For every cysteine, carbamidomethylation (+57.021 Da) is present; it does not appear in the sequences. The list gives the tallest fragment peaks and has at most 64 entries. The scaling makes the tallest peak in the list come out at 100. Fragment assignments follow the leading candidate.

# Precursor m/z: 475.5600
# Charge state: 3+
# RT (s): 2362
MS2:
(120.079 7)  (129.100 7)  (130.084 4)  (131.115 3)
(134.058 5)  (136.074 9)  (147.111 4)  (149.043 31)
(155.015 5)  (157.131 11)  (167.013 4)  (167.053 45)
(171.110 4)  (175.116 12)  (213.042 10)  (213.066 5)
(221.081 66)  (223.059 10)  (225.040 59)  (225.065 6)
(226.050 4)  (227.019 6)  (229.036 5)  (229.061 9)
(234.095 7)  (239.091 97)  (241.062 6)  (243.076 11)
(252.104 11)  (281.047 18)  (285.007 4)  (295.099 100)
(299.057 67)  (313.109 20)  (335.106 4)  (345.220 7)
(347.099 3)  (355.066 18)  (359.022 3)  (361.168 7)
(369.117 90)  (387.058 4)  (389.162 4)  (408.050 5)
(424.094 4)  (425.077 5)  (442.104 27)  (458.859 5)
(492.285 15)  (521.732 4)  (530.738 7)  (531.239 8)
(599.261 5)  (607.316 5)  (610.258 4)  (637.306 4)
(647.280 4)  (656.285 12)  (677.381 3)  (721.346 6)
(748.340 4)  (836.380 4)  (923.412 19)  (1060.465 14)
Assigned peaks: 175.116 -> y1; 345.220 -> y3; 492.285 -> y4; 607.316 -> y5; 721.346 -> y6; 836.380 -> y7; 923.412 -> y8; 1060.465 -> y9; 530.738 -> y9++; 599.261 -> y10++; 656.285 -> y12++; 171.110 -> b2; 521.732 -> y9-H2O++; 647.280 -> y12-H2O++; 120.079 -> imm. F; 531.239 -> y9++ M+1
Candidate peptides:
* IGGHHSDNDFAVR - 90%
Modifications: none
Observed mass: 1423.658 Da
Order not shown by the fragments: A11-V12

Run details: Experimental condition: organism: Nicotiana benthamiana. Enzymatic digestion was performed using trypsin. Fragment spectra were generated by HCD and measured on Orbitrap Exploris 480.